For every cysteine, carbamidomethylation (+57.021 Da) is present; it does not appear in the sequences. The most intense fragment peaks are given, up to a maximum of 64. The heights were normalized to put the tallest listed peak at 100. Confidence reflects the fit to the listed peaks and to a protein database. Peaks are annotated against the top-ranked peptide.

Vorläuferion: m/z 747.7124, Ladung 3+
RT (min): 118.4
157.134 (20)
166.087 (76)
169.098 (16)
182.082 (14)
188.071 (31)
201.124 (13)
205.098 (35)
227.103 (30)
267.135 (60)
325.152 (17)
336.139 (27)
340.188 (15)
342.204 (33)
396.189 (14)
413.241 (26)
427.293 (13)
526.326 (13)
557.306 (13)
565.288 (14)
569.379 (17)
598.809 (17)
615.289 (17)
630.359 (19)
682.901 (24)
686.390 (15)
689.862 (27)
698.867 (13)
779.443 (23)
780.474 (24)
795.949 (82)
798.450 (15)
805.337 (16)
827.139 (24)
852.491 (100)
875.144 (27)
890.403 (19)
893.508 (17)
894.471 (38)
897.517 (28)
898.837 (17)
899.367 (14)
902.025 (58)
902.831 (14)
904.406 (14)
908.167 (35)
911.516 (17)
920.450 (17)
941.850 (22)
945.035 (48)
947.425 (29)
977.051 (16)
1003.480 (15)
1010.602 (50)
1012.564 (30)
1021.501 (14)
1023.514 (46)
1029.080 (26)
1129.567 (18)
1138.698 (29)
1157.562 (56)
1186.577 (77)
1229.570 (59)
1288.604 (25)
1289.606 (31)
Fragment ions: y1 = 182.082, y7 = 805.337, y8 = 904.406, y9 = 1003.480, y11 = 1229.570, b2 = 201.124, b5 = 569.379, b7 = 780.474, b8 = 911.516, b9 = 1012.564, b8-H2O = 893.508
Plausible peptides: {"SIRLVPNMTPEVVGEQVTSY, carrying a sodium ion in place of a proton (+21.982 Da) at an undetermined site": "40%", "anything else": "60%"}
Neutral mass: 2240.115 Da

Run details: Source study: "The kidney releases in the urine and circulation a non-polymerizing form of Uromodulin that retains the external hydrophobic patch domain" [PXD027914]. organism=Homo sapiens. Recorded for this sample: method: Orbitrap Fusion Lumos, chymotrypsin digest, EThcD. Enzyme: chymotrypsin. For these spectra the fragmentation method was HCD.